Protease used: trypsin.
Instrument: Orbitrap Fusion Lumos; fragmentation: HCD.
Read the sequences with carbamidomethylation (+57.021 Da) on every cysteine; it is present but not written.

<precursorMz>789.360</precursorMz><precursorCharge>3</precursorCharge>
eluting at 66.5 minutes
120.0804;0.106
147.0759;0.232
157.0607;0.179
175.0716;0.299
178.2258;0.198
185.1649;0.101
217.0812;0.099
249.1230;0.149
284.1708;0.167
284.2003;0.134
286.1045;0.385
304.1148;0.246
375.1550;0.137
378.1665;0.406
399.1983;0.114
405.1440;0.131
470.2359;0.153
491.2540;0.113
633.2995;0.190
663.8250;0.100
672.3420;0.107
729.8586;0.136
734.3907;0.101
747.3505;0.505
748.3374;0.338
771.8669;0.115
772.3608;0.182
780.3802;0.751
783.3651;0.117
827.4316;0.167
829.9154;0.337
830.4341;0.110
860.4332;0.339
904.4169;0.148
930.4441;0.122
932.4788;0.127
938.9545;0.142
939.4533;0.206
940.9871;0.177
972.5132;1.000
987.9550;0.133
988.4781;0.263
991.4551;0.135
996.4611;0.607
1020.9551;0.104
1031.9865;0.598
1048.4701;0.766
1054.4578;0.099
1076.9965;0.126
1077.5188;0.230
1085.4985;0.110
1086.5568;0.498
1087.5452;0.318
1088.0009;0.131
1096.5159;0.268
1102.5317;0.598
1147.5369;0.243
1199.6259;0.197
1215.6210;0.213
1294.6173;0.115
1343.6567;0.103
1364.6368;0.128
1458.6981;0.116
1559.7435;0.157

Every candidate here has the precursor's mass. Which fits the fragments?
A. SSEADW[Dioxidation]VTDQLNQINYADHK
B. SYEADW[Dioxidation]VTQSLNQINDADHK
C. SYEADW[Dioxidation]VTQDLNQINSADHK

Option: A; peptide: SSEADW[Dioxidation]VTDQLNQINYADHK. b and y ions matched to peaks: 23 for A, 3 for B and 3 for C.

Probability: 0.90
Ion assignments:
  147.0759 a2
  157.0607 b2-H2O
  175.0716 b2
  217.0812 internal SE
  284.1708 y2
  286.1045 b3-H2O
  304.1148 b3
  375.1550 b4
  399.1983 y3
  405.1440 internal ADW[Dioxidation]
  470.2359 y4
  633.2995 y5
  663.8250 y11-NH3 2+
  672.3420 y11 2+
  729.8586 y12 2+
  747.3505 y6
  771.8669 y13-NH3 2+
  780.3802 y13 2+
  783.3651 precursor-H2O 3+
  829.9154 y14 2+
  860.4332 y7
  930.4441 y15-NH3 2+
  938.9545 y15 2+
  939.4533 y15 2+ 13C
  987.9550 y16-NH3 2+
  988.4781 y8
  996.4611 y16 2+
  1031.9865 y17 2+
  1085.4985 y9-NH3
  1088.0009 y18-NH3 2+
  1096.5159 y18 2+
  1102.5317 y9
  1215.6210 y10
  1343.6567 y11
  1458.6981 y12
  1559.7435 y13